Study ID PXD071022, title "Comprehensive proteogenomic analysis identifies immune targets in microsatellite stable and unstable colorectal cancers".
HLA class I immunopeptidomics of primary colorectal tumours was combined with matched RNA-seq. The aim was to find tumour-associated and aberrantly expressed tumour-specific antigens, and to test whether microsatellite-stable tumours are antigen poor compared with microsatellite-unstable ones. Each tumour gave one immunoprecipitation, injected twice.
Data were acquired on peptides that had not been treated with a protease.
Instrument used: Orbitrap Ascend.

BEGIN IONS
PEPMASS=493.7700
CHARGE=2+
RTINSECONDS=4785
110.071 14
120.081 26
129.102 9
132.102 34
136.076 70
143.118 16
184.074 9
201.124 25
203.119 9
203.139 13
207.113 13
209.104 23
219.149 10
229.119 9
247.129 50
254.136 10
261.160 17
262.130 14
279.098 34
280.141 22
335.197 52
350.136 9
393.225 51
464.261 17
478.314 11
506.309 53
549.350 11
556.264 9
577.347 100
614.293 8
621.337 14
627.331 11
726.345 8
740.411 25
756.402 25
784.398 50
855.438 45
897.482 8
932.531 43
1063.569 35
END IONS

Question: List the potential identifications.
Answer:
1) HAAIIAYDL, 0.99

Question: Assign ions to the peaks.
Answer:
- imm. H, 110.071
- y1, 132.102
- imm. Y, 136.076
- b2, 209.104
- y2-H2O, 229.119
- y2, 247.129
- b3-H2O, 262.130
- int. YD, 279.098
- b3, 280.141
- int. AYD, 350.136
- b4, 393.225
- a5, 478.314
- b5, 506.309
- a6, 549.350
- b6, 577.347
- b7, 740.411
- b8, 855.438

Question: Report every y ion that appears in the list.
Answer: y1 and y2.

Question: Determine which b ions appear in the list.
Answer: b2, b3, b4, b5, b6, b7 and b8.

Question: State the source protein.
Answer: Ras-related protein Rab-19 (RAB19, A4D1S5), residues 91 to 99.